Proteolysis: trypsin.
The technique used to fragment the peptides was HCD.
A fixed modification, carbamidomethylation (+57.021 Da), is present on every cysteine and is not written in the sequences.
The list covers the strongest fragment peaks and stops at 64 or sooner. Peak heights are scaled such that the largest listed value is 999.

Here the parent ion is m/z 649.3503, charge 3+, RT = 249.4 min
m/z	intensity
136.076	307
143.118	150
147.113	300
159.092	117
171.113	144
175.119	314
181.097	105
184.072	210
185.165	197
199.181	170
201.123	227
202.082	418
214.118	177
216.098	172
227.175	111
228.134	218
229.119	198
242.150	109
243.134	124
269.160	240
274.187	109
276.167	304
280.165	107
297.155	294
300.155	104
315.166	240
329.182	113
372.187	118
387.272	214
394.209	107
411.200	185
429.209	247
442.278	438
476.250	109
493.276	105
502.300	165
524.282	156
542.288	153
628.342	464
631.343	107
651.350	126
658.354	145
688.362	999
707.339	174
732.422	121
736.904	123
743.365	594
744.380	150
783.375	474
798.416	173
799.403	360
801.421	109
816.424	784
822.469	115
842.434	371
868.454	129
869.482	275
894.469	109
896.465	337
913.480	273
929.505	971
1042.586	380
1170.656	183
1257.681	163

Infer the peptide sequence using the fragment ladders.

Precursor m/z 649.3503 at 3+ works out to 1945.029 Da neutral mass.

Series: y; read from: C-terminus; start: water plus a proton (19.018):
y1 175.119: +156.101 = R
y2 274.187: +99.068 = V
y3 387.272: +113.085 = L/I
y4 502.300: +115.028 = D
y5 631.343: +129.043 = E
y6 688.362: +57.019 = G
y7 816.424: +128.062 = Q
y8 929.505: +113.081 = L/I
y9 1042.586: +113.081 = L/I
y10 1170.656: +128.070 = Q
y11 1257.681: +87.025 = S
Last y ion to MH+: 688.36 = residues left unassigned

The b series is read from the N-terminus and starts from a proton (1.007):
b2 202.082: +201.075 = tentatively N + S, order unknown
b3 315.166: +113.084 = L/I
b4 372.187: +57.021 = G
b5 429.209: +57.022 = G
b6 542.288: +113.079 = L/I

b 542.288 plus y 1257.681 differs from the neutral mass plus two protons by 147.07 = F

What the steps support is {201.075}LGGLFSQLLQGEDLVR; they leave the rest open. I and L are not distinguished.

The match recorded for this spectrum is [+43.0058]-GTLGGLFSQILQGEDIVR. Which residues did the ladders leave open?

[+43.0058]-GT weighs 201.075, for the gap of 201.075.
Peptide mass: 1945.027 Da (calculated).

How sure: 99%
Marked peaks: 175.119 -> y1, 274.187 -> y2, 387.272 -> y3, 502.300 -> y4, 631.343 -> y5, 688.362 -> y6, 816.424 -> y7, 929.505 -> y8, 1042.586 -> y9, 1170.656 -> y10, 1257.681 -> y11, 202.082 -> b2, 315.166 -> b3, 372.187 -> b4, 429.209 -> b5, 542.288 -> b6, 798.416 -> y7-H2O, 799.403 -> y7-NH3, 184.072 -> b2-H2O, 297.155 -> b3-H2O, 411.200 -> b5-H2O, 524.282 -> b6-H2O, 143.118 -> int. LG-CO, 171.113 -> int. LG, 199.181 -> int. IL-CO, 201.123 -> int. DI-CO, 216.098 -> int. SQ, 227.175 -> int. IL, 228.134 -> int. LGG, 229.119 -> int. DI, 242.150 -> int. QI, 329.182 -> int. SQI, 476.250 -> int. LFSQ